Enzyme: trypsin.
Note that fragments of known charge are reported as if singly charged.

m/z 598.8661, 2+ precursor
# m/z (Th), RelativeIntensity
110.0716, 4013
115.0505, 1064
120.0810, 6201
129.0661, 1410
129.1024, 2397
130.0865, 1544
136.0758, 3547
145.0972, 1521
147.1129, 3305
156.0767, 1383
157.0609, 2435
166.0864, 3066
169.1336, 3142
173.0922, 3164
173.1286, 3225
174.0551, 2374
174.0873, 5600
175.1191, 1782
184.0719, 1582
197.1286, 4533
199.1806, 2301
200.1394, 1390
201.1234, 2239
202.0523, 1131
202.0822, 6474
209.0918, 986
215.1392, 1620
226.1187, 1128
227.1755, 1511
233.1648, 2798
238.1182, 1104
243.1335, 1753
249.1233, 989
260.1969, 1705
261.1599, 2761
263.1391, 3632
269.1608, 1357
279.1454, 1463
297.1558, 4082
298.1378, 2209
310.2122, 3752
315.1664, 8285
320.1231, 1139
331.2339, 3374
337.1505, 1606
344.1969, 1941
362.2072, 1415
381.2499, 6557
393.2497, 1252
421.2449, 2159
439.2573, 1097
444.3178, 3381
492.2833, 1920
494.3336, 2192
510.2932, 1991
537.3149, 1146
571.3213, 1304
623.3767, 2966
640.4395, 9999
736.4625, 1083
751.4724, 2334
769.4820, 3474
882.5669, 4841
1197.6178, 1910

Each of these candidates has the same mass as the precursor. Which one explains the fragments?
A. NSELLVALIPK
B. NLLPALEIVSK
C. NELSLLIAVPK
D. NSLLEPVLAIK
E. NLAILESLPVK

Candidate D, NSLLEPVLAIK. Matches (b and y ions) = 3 for A, 1 for B, 2 for C, 9 for D and 2 for E.

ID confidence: high
Peak annotations: {"y6": 640.4395, "b3": 315.1664, "internal PVLA": 381.2499, "b2": 202.0822, "a2": 174.0873, "y8": 882.5669, "b3-H2O": 297.1558, "internal PVL": 310.2122, "y7": 769.4820, "y4": 444.3178, "y3": 331.2339, "y1": 147.1129, "y1-H2O": 129.1024, "y7-H2O": 751.4724, "b3-NH3": 298.1378, "internal PVLAI": 494.3336, "y2": 260.1969, "b2-H2O": 184.0719, "y1-NH3": 130.0865, "internal LEPV": 439.2573}